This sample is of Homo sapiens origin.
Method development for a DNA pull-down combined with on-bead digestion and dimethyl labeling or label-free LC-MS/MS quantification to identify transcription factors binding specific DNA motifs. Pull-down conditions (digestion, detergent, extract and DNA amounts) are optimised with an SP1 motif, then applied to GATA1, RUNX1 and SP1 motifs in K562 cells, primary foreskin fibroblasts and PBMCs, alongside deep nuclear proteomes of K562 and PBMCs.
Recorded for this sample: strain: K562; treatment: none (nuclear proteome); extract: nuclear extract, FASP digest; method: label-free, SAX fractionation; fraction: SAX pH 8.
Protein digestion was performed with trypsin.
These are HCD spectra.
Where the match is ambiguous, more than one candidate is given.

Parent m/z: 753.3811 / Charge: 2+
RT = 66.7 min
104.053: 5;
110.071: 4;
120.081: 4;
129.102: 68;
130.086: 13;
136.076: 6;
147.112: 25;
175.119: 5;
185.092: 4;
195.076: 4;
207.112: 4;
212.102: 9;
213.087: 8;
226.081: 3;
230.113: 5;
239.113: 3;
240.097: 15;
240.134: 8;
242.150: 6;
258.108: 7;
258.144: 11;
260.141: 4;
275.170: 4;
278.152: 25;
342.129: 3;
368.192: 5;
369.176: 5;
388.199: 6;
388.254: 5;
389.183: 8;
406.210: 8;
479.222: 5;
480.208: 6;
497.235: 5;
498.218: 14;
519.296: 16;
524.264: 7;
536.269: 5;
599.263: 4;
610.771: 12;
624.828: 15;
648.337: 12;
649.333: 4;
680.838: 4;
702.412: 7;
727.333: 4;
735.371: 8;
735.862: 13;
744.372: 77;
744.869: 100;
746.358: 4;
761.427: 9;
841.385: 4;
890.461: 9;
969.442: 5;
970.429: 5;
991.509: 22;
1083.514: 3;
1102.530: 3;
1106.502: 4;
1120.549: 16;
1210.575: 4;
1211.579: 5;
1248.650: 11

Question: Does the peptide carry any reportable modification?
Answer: Modifications to report: none.

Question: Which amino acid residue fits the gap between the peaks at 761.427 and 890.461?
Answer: The residue matching the gap of 129.034 is glutamate (E), residue mass 129.043.

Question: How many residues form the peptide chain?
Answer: It has 12 residues.

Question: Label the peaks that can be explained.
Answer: 147.112 -> y1; 278.152 -> y2; 406.210 -> y3; 519.296 -> y4; 648.337 -> y5; 761.427 -> y6; 890.461 -> y7; 991.509 -> y8; 1120.549 -> y9; 1248.650 -> y10; 624.828 -> y10²⁺; 258.108 -> b2; 129.102 -> y1-H2O; 130.086 -> y1-NH3; 260.141 -> y2-H2O; 388.199 -> y3-H2O; 389.183 -> y3-NH3; 680.838 -> y11-NH3²⁺; 240.097 -> b2-H2O; 368.192 -> b3-H2O; 369.176 -> b3-NH3; 497.235 -> b4-H2O; 498.218 -> b4-NH3; 599.263 -> b5-NH3; 841.385 -> b7-NH3; 969.442 -> b8-H2O; 970.429 -> b8-NH3; 1083.514 -> b9-NH3; 1211.579 -> b10-NH3; 230.113 -> a2; 744.372 -> precursor-H2O²⁺; 744.869 -> precursor-NH3²⁺; 240.134 -> int(EK-H2O); 242.150 -> int(LQ); 258.144 -> int(EK); 104.053 -> immonium M

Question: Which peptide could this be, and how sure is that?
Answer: QEKETELELQMK (99%)

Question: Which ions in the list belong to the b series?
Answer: b2.

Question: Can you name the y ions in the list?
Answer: y1, y2, y3, y4, y5, y6, y7, y8, y9 and y10.

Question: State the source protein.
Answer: WD repeat-containing protein 75 (WDR75, Q8IWA0), residues 409 to 420.